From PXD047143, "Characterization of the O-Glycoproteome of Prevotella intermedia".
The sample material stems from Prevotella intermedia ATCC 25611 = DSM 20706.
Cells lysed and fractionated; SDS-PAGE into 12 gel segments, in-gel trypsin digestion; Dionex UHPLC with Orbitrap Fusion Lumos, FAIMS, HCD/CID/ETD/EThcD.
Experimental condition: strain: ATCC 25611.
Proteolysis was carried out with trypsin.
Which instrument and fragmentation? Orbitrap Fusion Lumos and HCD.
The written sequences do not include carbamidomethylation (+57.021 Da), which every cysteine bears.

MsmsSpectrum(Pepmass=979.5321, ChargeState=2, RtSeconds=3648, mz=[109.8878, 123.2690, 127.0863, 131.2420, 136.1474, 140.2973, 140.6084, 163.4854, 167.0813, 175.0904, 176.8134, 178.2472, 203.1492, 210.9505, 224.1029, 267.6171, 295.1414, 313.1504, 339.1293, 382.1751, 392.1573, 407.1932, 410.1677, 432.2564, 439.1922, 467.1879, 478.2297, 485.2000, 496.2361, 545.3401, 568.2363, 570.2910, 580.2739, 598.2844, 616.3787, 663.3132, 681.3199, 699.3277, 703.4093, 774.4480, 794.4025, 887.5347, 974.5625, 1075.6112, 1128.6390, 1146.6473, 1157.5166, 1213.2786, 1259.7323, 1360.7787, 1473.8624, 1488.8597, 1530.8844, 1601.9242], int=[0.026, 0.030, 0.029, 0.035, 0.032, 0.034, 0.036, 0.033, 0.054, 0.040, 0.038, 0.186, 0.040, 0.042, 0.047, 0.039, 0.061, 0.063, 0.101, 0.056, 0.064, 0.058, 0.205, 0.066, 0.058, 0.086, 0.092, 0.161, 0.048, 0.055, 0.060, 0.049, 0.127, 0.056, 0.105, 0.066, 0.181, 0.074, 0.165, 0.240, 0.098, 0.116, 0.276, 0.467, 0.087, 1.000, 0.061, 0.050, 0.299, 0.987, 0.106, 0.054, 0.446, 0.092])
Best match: DGPSAGITIVTSIASALTQR (90%)
Mods: none | Molecular formula: C83H144N24O30 | Monoisotopic mass: 1957.0480 Da | Precursor error: +0.8 ppm | Share of listed intensity explained: 59% | Bonds covered: 6 of 19 | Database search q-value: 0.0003 | Organism: Prevotella intermedia | Precursor neutral mass: 1957.050 Da
Ion assignments: internal GPSA at 313.1504, b4-H2O at 339.1293, b5-H2O at 410.1677, b6-H2O at 467.1879, b6 at 485.2000, a7 at 570.2910, b7-H2O at 580.2739, b7 at 598.2844, b8-H2O at 681.3199, b8 at 699.3277, b9-H2O at 794.4025, y11-H2O at 1128.6390, y11 at 1146.6473, y12 at 1259.7323, y13 at 1360.7787, y14 at 1473.8624, y15 at 1530.8844, y16 at 1601.9242